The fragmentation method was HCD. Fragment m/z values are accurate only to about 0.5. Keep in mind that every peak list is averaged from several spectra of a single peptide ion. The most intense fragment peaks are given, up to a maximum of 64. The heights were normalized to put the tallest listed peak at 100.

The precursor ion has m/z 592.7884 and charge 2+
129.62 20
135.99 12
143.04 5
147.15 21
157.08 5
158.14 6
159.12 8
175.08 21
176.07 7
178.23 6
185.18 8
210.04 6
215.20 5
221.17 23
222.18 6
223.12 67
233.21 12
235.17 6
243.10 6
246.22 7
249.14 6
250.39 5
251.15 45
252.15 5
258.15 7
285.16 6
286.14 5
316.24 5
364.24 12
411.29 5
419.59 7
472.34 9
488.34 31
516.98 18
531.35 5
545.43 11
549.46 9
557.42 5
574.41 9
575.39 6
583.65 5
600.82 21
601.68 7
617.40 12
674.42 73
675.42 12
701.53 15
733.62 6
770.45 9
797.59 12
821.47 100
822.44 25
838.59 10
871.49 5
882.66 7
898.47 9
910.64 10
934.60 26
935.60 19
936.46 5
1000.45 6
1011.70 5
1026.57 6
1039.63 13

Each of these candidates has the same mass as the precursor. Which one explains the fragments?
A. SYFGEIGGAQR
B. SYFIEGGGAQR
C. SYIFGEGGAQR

C, namely SYIFGEGGAQR.

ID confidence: 99%
Matched peaks: 175.08 y1, 488.34 y5, 617.40 y6, 674.42 y7, 821.47 y8, 411.29 y8++, 934.60 y9, 549.46 y10++, 251.15 b2, 364.24 b3, 158.14 y1-NH3, 285.16 y2-H2O, 233.21 b2-H2O, 223.12 a2, 675.42 y7 isotope, 822.44 y8 isotope, 935.60 y9 isotope